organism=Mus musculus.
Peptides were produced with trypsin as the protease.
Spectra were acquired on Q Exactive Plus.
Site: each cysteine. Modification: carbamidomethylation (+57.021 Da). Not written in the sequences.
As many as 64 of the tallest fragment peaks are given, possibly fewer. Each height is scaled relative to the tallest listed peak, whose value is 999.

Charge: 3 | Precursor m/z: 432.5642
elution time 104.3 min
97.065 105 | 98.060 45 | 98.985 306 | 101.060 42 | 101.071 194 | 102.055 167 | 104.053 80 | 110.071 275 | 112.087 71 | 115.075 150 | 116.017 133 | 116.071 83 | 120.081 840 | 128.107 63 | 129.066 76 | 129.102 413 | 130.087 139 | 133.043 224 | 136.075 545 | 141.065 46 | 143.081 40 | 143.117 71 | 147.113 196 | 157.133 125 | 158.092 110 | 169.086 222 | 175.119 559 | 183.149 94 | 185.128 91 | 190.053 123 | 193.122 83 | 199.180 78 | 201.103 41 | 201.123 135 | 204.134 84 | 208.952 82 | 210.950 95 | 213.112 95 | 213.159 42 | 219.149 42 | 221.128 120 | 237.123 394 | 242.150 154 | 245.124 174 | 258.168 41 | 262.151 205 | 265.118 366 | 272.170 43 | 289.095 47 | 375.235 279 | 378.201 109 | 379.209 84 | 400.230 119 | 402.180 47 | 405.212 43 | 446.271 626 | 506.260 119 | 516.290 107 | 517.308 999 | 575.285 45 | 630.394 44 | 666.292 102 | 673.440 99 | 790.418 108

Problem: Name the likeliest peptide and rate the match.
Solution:
#1 TYIQCIAAISR (confident)

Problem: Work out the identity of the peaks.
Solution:
immonium Q	101.071
immonium R-NH3	112.087
immonium C(cam)	133.043
immonium Y	136.075
int AA	143.081
int IA-CO	157.133
y1-NH3	158.092
y1	175.119
int IA	185.128
int IS	201.123
a2	237.123
int IQ	242.150
y2-NH3	245.124
y2	262.151
b2	265.118
int QC	289.095
y3	375.235
b3	378.201
int IQC	402.180
int YIQ	405.212
y4	446.271
b4	506.260
y9(2+)	516.290
y5	517.308
y6	630.394
b5	666.292
y7	790.418

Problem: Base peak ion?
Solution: m/z 517.308 represents y5, namely the last 5 residues (AAISR), charge 1+.

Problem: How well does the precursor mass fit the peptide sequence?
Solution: Error +0.3 ppm vs. calculated m/z 432.5641.

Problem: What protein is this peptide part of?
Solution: Cullin-associated NEDD8-dissociated protein 1 (Cand1, Q6ZQ38), residues 233 to 243.

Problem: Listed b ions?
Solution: b2, b3, b4 and b5.